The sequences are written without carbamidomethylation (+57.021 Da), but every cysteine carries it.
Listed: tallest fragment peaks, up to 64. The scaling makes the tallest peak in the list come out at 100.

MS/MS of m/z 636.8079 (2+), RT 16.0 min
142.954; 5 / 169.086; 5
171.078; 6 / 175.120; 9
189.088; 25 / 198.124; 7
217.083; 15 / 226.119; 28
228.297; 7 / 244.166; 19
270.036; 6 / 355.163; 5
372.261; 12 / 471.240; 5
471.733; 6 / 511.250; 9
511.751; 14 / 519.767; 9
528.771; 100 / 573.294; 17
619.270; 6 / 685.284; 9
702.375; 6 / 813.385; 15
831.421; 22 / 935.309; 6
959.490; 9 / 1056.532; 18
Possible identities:
#1 SEPQENTDKPK, probability 0.99
Modifications: none
Elemental formula: C52H85N15O22
Matched intensity: 74%
Bonds covered: 7 of 10
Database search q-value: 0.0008
Measured neutral mass: 1271.601 Da
Residues whose order the peaks leave open: S1-E2, T7-D8, P10-K11
Matched peaks:
528.77: y9++
226.12: int PQ
189.09: a2
831.42: y7
244.17: y2
1056.53: y9
217.08: b2
372.26: y3
519.77: y9-H2O++
685.28: b6
959.49: y8
198.12: int PQ-CO
702.38: y6
471.73: y8-NH3++
355.16: int EPQ
471.24: y8-H2O++

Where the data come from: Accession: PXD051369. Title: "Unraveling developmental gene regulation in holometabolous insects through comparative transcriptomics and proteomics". Sample species: Bombyx mori. Sample conditions: material: whole animal; time: pupa, day 3 post-pupation; stage: pupa. Proteins were subjected to digestion with trypsin. Instrument: Orbitrap Exploris 480, HCD.